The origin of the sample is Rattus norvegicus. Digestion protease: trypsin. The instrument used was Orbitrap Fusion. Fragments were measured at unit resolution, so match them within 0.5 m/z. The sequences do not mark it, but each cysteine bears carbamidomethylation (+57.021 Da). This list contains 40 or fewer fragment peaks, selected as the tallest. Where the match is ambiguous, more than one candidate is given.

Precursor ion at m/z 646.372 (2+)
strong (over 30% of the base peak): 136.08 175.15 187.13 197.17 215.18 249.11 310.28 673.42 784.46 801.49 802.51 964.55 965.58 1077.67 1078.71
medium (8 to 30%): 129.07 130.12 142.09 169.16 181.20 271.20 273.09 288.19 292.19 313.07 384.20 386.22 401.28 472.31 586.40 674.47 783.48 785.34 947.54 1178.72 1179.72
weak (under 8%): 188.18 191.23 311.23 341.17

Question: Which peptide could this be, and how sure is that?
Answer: LTLYQSNAILR
Confidence in the match: almost certain

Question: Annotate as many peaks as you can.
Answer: 964.55 -> y8; 801.49 -> y7; 673.42 -> y6; 187.13 -> a2; 136.08 -> immonium Y; 310.28 -> b3-18; 965.58 -> y8 iso1; 1077.67 -> y9; 197.17 -> b2-18; 215.18 -> b2; 802.51 -> y7 iso1; 1078.71 -> y9 iso1; 784.46 -> y7-17; 175.15 -> y1; 401.28 -> y3; 674.47 -> y6 iso1; 586.40 -> y5; 1178.72 -> y10; 288.19 -> y2; 384.20 -> y3-17; 783.48 -> y7-18; 947.54 -> y8-17; 271.20 -> y2-17; 472.31 -> y4; 1179.72 -> y10 iso1; 785.34 -> y7-17 iso1

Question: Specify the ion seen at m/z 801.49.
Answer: m/z 801.49 = y7; the last 7 residues (QSNAILR), charge 1+.

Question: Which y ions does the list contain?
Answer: y1, y2, y3, y4, y5, y6, y7, y8, y9 and y10.

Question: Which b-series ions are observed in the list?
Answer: b2.